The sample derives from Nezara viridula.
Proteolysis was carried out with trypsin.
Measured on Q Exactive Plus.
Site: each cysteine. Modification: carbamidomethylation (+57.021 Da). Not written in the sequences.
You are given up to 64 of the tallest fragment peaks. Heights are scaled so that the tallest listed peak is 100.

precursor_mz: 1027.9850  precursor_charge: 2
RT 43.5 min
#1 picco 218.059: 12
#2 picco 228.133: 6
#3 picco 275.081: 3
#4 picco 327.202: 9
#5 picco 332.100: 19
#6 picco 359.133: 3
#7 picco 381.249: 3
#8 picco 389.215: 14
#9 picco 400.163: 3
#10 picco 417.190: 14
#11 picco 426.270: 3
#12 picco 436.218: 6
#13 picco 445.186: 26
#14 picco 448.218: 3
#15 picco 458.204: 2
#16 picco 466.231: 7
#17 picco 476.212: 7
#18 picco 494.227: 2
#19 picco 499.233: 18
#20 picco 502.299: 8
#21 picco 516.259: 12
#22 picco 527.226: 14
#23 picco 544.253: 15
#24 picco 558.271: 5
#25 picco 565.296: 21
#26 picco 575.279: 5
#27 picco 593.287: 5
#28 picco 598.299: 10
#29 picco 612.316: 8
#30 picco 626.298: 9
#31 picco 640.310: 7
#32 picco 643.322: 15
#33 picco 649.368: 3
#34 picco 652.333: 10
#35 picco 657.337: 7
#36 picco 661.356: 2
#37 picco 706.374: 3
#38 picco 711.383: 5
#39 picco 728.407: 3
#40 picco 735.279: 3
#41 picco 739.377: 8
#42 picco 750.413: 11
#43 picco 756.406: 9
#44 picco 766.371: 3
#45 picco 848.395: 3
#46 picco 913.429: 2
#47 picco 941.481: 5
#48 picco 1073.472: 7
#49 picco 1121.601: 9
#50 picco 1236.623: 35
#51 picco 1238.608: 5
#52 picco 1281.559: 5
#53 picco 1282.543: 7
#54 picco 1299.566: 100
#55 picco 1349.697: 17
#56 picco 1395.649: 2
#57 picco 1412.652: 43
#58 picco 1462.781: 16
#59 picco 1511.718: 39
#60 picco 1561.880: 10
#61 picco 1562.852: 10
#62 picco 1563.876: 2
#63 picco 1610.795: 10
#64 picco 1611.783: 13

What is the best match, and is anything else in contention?
GCNLVVLPECFNSPYGTK
Confidence: confident, 99%
Could also be: none close

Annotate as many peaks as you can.
218.059 b2; 228.133 int(NL); 275.081 int(CN); 327.202 int(NLV); 332.100 b3; 417.190 a4; 426.270 int(NLVV); 445.186 b4; 516.259 a5; 527.226 b5-17; 544.253 b5; 565.296 y5; 626.298 b6-17; 643.322 b6; 652.333 y6; 728.407 a7; 735.279 int(PECFNS); 739.377 b7-17; 756.406 b7; 766.371 y7; 1073.472 y9; 1281.559 y11-18; 1282.543 y11-17; 1299.566 y11; 1412.652 y12; 1511.718 y13; 1610.795 y14

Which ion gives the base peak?
At m/z 1299.566 the ion is y11, which denotes the last 11 residues (PECFNSPYGTK), charge 1+.